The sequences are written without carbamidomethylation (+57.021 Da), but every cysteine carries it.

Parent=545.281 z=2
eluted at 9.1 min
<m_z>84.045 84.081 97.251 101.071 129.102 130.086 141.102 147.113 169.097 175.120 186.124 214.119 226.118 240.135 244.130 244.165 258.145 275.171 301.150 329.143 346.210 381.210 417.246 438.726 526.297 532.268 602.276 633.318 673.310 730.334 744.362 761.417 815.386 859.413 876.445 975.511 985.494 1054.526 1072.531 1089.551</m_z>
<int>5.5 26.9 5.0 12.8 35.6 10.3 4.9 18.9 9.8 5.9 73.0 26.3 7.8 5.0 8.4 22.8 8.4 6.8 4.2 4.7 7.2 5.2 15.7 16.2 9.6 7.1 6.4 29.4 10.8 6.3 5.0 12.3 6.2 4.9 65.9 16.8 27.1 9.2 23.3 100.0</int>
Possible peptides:
1. NVDKTDAAQK [99%]
Modified residues: none; Backbone bonds with an ion: 9 of 9
Interpreted peaks:
84.045: Imm-Q-NH3
84.081: Imm-K-NH3
101.071: Imm-Q
129.102: y1-H2O
130.086: y1-NH3
147.113: y1
186.124: a2
214.119: b2
244.130: int DK
258.145: y2-NH3
275.171: y2
301.150: a3
329.143: b3
346.210: y3
381.210: y7++
417.246: y4
438.726: y8++
532.268: y5
633.318: y6
673.310: b6
744.362: b7
761.417: y7
815.386: b8
859.413: y8-NH3
876.445: y8
975.511: y9
1089.551: precursor

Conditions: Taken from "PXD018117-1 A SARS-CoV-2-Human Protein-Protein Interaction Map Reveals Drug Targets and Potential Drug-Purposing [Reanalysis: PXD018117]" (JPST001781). Peptides were produced with trypsin as the protease. For these measurements the instrument was Q Exactive Plus.